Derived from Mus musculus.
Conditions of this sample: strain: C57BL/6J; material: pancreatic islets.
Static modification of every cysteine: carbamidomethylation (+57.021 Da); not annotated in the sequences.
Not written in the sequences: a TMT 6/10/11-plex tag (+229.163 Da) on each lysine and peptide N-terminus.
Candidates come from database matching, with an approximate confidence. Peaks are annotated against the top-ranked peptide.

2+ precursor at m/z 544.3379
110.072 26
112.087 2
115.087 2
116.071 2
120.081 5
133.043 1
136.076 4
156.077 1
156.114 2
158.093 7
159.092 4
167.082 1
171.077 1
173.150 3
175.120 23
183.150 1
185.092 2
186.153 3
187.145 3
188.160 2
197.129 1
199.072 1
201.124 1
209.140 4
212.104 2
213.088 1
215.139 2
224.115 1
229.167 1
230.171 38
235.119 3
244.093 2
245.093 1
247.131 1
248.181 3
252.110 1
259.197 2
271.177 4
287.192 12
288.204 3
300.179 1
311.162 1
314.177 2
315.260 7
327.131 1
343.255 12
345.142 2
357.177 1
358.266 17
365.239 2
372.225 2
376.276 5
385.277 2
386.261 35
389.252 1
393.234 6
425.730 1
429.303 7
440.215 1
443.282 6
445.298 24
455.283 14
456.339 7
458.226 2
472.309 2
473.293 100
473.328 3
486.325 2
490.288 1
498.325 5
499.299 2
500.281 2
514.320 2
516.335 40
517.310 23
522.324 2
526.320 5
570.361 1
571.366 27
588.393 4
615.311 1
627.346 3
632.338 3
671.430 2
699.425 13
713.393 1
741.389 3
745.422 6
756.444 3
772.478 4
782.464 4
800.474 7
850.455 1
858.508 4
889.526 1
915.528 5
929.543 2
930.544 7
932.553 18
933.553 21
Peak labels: 175.120 -> y1+ +R; 288.204 -> y2+ +L; 389.252 -> y3+ +T; 517.310 -> y4+ +Q; 632.338 -> y5+ +N[+0.9840]; 745.422 -> y6+ +L; 343.255 -> b1+ +L; 456.339 -> b2+ +L; 571.366 -> b3+ +N[+0.9840]; 699.425 -> b4+ +Q; 800.474 -> b5+ +T; 158.093 -> y1-NH3+; 271.177 -> y2-NH3+; 372.225 -> y3-NH3+; 499.299 -> y4-H2O+; 500.281 -> y4-NH3+; 615.311 -> y5-NH3+; 782.464 -> b5-H2O+; 315.260 -> a1+; 671.430 -> a4+; 772.478 -> a5+; 327.131 -> int N[+0.9840]QT-H2O; 345.142 -> int N[+0.9840]QT; 357.177 -> int LN[+0.9840]Q; 458.226 -> int LN[+0.9840]QT; 112.087 -> imm(R-NH3); 230.171 -> tag ion
Proposed peptide: LLN[+0.9840]QTLR - high
PTMs: deamidation on N3; Calculated monoisotopic mass: 1086.6600 Da; Share of listed intensity explained: 30%; Stretches of unproven order: none